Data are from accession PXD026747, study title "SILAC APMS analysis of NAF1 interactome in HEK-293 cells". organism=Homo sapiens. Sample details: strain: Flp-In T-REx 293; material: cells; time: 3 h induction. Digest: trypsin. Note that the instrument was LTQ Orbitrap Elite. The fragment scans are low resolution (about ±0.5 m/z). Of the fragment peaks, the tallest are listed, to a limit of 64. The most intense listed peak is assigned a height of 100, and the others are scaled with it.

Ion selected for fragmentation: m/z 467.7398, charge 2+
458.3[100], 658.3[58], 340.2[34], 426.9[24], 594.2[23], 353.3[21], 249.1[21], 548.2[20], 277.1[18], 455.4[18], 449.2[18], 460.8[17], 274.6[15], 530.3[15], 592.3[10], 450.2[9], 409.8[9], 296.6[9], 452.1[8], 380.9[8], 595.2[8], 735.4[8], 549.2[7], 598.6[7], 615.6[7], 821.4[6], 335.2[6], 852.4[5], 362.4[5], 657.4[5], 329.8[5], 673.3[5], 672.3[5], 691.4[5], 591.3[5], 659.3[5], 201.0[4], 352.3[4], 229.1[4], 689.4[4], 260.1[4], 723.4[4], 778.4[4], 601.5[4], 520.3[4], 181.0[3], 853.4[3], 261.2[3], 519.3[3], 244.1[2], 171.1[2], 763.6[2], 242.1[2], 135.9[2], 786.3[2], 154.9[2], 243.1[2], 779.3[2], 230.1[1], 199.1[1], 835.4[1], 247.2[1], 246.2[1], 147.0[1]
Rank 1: IYQDAYR[Label:13C(6)] [confident]
Modified residues: a heavy SILAC label on R7
Formula: C36[13C]6H61N11O13
Precursor error: -0.1 ppm
Bonds covered: 6 of 6
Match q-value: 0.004
Taxon: Homo sapiens
Precursor neutral mass: 933.465 Da
Stretches of unproven order: none
Peak assignments:
458.3[100] prec-H2O++, 658.3[58] y5, 340.2[34] ?, 426.9[24] ?, 594.2[23] ?, 353.3[21] ?, 249.1[21] a2, 548.2[20] ?, 277.1[18] b2, 455.4[18] ?, 449.2[18] ?, 460.8[17] ?, 274.6[15] ?, 530.3[15] y4, 592.3[10] ?, 450.2[9] ?, 409.8[9] ?, 296.6[9] ?, 452.1[8] ?, 380.9[8] ?, 595.2[8] ?, 735.4[8] ?, 549.2[7] ?, 598.6[7] ?, 615.6[7] ?, 821.4[6] y6, 335.2[6] ?, 852.4[5] ?, 362.4[5] ?, 657.4[5] ?, 329.8[5] y5++, 673.3[5] ?, 672.3[5] ?, 691.4[5] ?, 591.3[5] b5, 659.3[5] y5 13C, 201.0[4] ?, 352.3[4] ?, 229.1[4] ?, 689.4[4] ?, 260.1[4] ?, 723.4[4] ?, 778.4[4] ?, 601.5[4] ?, 520.3[4] b4, 181.0[3] y1, 853.4[3] ?, 261.2[3] ?, 519.3[3] ?, 244.1[2] ?, 171.1[2] ?, 763.6[2] ?, 242.1[2] ?, 135.9[2] ?, 786.3[2] ?, 154.9[2] ?, 243.1[2] ?, 779.3[2] ?, 230.1[1] ?, 199.1[1] ?, 835.4[1] ?, 247.2[1] ?, 246.2[1] ?, 147.0[1] ?